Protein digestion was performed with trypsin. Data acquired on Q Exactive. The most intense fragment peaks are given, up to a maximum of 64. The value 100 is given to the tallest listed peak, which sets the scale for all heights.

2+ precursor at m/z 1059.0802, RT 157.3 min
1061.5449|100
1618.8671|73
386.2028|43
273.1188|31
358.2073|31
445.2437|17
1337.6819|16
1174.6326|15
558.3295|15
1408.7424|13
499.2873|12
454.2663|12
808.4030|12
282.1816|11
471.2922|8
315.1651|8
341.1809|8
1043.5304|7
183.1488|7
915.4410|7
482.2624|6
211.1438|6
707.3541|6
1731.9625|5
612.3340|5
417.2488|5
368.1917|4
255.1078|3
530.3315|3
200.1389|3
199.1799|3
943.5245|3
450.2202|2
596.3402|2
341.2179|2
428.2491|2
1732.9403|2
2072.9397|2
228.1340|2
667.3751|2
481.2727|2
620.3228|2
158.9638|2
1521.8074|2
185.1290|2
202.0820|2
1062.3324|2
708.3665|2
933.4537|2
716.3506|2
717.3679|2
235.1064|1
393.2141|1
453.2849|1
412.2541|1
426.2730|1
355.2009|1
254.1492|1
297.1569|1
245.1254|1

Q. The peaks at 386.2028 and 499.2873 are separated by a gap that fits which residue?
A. That is a gap of 113.0845, so it matches leucine or isoleucine (L/I) (residue mass 113.0841).

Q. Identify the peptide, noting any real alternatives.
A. ASNILPIAYIPGVTSGLSTDK, probability 0.99

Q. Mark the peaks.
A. 183.1488 = internal LP-CO, 185.1290 = internal IA, 200.1389 = internal NI-CO, 202.0820 = internal SN, 211.1438 = internal LP, 228.1340 = internal NI, 235.1064 = internal AY, 245.1254 = a3, 254.1492 = internal PGV, 255.1078 = b3-H2O, 273.1188 = b3, 282.1816 = internal PIA, 297.1569 = internal SNI-H2O, 315.1651 = internal SNI, 341.2179 = internal NIL, 358.2073 = a4, 368.1917 = b4-H2O, 386.2028 = b4, 428.2491 = internal SNIL, 445.2437 = internal PIAY, 450.2202 = y4, 471.2922 = a5, 481.2727 = b5-H2O, 482.2624 = b5-NH3, 499.2873 = b5, 558.3295 = internal PIAYI, 596.3402 = b6, 620.3228 = y6, 707.3541 = y7, 808.4030 = y8, 943.5245 = b9, 1043.5304 = y11-H2O, 1061.5449 = y11, 1174.6326 = y12, 1337.6819 = y13, 1408.7424 = y14, 1521.8074 = y15, 1618.8671 = y16, 1731.9625 = y17